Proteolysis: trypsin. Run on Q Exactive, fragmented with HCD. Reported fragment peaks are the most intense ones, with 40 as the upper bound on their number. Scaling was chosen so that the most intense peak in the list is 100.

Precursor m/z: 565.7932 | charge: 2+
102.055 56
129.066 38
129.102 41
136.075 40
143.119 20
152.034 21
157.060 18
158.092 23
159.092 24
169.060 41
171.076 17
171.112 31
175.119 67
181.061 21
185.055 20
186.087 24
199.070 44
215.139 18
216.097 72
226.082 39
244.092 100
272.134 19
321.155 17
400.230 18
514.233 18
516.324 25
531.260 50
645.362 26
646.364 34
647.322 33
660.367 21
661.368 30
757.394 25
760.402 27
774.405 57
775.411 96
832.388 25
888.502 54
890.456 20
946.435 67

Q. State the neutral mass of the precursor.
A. In daltons, 1129.572, from (m/z − 1.00728) × 2.

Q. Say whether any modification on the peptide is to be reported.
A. No, nothing to report.

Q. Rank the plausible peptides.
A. NEIEEVNRK (confidence 98%)

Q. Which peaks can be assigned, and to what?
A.
y4+: 516.324
y5+: 645.362
y6+: 774.405
b2+: 244.092
y1-H2O+: 129.102
y3-NH3+: 400.230
y6-NH3+: 757.394
b2-H2O+: 226.082
a2+: 216.097
imm. E: 102.055

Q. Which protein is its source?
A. Hulk, isoform F (hlk, E1JGY6), residues 1639 to 1647.